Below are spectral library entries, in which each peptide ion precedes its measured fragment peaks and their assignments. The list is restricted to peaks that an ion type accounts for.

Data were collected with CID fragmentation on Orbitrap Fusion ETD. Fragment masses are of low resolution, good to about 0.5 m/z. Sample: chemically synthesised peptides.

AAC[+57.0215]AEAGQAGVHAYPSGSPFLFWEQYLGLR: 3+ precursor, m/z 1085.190
345.32; 4 y3
621.46; 5 y5
679.51; 5 b14++
749.55; 8 y6
784.98; 9 y12++
830.44; 4 b9
843.69; 8 b18++
878.59; 12 y7
879.58; 5 y7 isotope
940.24; 8 y16-H2O++
949.37; 100 y16++
965.81; 6 b20++
986.58; 4 b11
1022.29; 20 b21++
1030.65; 4 y17++
1064.72; 25 y8
1065.74; 11 y8 isotope
1134.93; 6 y19++
1188.94; 9 b23++
1194.63; 5 b13
1211.77; 26 y9
1212.91; 28 y21++
1248.54; 12 y22++
1253.45; 6 b24++
1324.85; 7 y10
1325.89; 4 y10 isotope
1341.11; 24 y24++
1357.79; 52 b14
1358.77; 28 b14 isotope
1376.54; 17 y25++
1399.02; 6 b26++
1441.15; 12 y26++
1455.65; 19 b27++
1476.60; 10 y27++
1540.70; 11 b29++
1568.96; 13 y12
1569.97; 9 y12 isotope
1685.91; 7 b18
1686.90; 4 b18 isotope
1897.11; 8 y16
1898.07; 5 y16 isotope
Assignment confidence: very strong

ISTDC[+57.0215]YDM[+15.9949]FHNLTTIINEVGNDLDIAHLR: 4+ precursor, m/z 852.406
496.49; 21 y4
609.41; 21 y5
789.90; 33 y14++
802.80; 83 y21+++
837.59; 40 y7
838.52; 22 y7 isotope
897.15; 44 y16++
947.84; 33 y17++
997.93; 100 y25+++
1036.10; 82 y26+++
1060.98; 21 y19++
1093.14; 58 b18++
1098.83; 75 y28+++
1123.70; 29 y10
1124.73; 20 y10 isotope
Assignment confidence: very strong

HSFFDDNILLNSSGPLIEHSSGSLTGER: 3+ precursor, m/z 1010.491
749.51; 15 b6
806.56; 31 y8
857.71; 25 y17++
893.54; 47 y9
894.56; 16 y9 isotope
914.73; 31 y18++
948.52; 20 a8
958.56; 24 b8-H2O
970.99; 37 y19++
976.57; 31 b8
1027.82; 31 y20++
1030.62; 42 y10
1084.11; 16 y21++
1089.66; 30 b9
1141.16; 38 y22++
1159.73; 64 y11
1160.81; 22 y11 isotope
1184.85; 20 b22++
1198.95; 51 y23++
1202.67; 28 b10
1203.64; 18 b10 isotope
1256.33; 36 y24++
1272.78; 21 y12
1329.96; 51 y25++
1403.55; 100 y26++
1447.04; 46 y27++
1482.94; 15 y14
Assignment confidence: very strong